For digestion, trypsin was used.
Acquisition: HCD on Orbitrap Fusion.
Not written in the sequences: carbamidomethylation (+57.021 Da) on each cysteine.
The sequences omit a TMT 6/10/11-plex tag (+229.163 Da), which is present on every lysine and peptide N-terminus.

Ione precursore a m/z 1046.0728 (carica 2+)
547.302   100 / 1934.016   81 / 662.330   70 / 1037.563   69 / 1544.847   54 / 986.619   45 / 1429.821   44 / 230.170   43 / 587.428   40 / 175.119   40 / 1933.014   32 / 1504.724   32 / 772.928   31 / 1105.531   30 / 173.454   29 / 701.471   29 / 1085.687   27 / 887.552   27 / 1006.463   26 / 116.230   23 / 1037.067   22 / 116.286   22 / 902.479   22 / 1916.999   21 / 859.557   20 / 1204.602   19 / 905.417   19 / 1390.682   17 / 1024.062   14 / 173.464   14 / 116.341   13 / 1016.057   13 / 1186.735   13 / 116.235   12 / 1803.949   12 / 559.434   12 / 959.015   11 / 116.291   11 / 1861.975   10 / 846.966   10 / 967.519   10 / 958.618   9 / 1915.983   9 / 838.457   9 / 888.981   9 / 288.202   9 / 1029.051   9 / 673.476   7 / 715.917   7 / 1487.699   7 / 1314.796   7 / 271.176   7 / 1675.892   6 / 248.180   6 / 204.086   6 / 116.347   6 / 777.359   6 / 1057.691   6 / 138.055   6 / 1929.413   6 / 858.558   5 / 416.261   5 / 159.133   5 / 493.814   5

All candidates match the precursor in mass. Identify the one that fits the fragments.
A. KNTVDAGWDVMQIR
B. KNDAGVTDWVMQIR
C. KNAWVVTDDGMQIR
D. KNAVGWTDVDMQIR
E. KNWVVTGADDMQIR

Chosen: E (KNWVVTGADDMQIR).

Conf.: 0.99
Peak labels: 175.119 (y1), 230.170 (cleaved tag), 271.176 (y2-17), 288.202 (y2), 416.261 (y3), 547.302 (y4), 559.434 (a1), 587.428 (b1), 662.330 (y5), 673.476 (a2), 701.471 (b2), 772.928 (b10(2+)), 777.359 (y6), 859.557 (a3), 887.552 (b3), 902.479 (b12(2+)), 905.417 (y8), 959.015 (b13(2+)), 986.619 (b4), 1006.463 (y9), 1037.067 (prec-18(2+)), 1037.563 (prec-17(2+)), 1057.691 (a5), 1085.687 (b5), 1105.531 (y10), 1186.735 (b6), 1204.602 (y11), 1314.796 (b8), 1390.682 (y12), 1429.821 (b9), 1487.699 (y13-17), 1504.724 (y13), 1544.847 (b10), 1675.892 (b11), 1803.949 (b12)